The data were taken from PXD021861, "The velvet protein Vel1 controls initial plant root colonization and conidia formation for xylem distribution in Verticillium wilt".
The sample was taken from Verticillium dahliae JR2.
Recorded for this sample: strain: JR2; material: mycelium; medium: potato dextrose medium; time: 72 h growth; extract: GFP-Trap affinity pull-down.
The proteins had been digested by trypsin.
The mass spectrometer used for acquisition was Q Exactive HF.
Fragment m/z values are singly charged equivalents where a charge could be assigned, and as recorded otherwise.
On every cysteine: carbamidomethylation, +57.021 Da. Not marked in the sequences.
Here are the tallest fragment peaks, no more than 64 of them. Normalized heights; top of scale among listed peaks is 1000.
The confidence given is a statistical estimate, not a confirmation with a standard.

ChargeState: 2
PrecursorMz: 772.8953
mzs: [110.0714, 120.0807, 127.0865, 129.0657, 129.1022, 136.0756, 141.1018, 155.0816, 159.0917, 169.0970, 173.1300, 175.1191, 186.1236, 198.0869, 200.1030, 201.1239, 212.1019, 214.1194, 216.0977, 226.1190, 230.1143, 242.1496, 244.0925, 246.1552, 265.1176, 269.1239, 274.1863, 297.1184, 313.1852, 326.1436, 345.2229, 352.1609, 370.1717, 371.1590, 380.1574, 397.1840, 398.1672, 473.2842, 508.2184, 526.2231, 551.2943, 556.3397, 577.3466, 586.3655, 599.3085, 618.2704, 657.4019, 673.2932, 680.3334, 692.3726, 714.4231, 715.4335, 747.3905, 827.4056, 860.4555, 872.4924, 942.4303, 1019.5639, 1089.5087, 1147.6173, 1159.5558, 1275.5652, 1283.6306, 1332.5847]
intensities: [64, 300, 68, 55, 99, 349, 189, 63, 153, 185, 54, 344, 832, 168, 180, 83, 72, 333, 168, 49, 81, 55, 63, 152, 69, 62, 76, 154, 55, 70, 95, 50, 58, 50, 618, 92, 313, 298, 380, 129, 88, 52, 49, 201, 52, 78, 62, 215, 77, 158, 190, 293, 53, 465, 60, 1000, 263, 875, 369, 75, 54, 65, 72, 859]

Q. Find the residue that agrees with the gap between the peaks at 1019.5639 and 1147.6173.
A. Difference 128.0534, in line with glutamine (Q) (residue mass 128.0586).

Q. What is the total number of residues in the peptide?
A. 17 residues long.

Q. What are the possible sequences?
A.
1) [-17.0265]-QAGGTQFTGGALGAAVR - 0.99

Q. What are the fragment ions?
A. 120.0807: imm. F | 129.0657: internal-AG | 155.0816: a2 | 175.1191: y1 | 198.0869: internal-GGT-H2O | 200.1030: internal-GAA | 212.1019: a3 | 216.0977: internal-GGT | 230.1143: internal-TQ | 242.1496: internal-GAL | 269.1239: a4 | 274.1863: y2 | 297.1184: b4 | 313.1852: internal-ALGA | 345.2229: y3 | 370.1717: a5 | 380.1574: b5-H2O | 398.1672: b5 | 473.2842: y5 | 508.2184: b6-H2O | 526.2231: b6 | 586.3655: y6 | 657.4019: y7 | 673.2932: b7 | 714.4231: y8 | 872.4924: y10 | 1019.5639: y11 | 1147.6173: y12

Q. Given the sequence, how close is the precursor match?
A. With a calculated m/z of 772.8944, the error comes to +1.1 ppm.

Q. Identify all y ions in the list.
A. y1, y2, y3, y5, y6, y7, y8, y10, y11 and y12.

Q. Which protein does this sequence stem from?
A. Eukaryotic translation initiation factor 3 subunit C (NIP1, A0A366PA69), residues 855 to 871.

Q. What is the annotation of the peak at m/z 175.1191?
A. The signal at m/z 175.1191 corresponds to y1, namely the last residue (R), charge 1+.